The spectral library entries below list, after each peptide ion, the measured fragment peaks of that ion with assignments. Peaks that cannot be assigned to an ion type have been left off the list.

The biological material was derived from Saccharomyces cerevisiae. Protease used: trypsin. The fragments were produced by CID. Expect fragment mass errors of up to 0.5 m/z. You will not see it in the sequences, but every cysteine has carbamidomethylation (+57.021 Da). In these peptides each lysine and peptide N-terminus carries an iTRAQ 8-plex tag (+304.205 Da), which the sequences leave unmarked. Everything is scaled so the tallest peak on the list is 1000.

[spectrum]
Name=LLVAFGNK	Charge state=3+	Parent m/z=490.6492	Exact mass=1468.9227
M/Z & rel_int & label \\
283.0 & 98 & y2^2 \\
311.7 & 71 & y3^2 \\
351.2 & 266 & b4^2 \\
385.2 & 400 & y4^2 \\
420.7 & 96 & y5^2 \\
424.8 & 1000 & b5^2 \\
451.2 & 214 & y1 \\
452.2 & 26 & y1 13C \\
453.3 & 892 & b6^2 \\
484.7 & 279 & precursor-18^3 \\
510.4 & 132 & b7^2 \\
548.3 & 101 & y2-17 \\
565.2 & 288 & y2 \\
566.2 & 27 & y2 13C \\
605.3 & 162 & y3-17 \\
606.2 & 30 & y3-17 13C \\
622.4 & 431 & y3 \\
630.3 & 152 & b3 \\
631.2 & 27 & b3 13C \\
701.5 & 764 & b4 \\
769.4 & 31 & y4 \\
848.6 & 40 & b5 \\
905.6 & 48 & b6 \\
906.6 & 23 & b6 13C \\
Probability correct: 0.99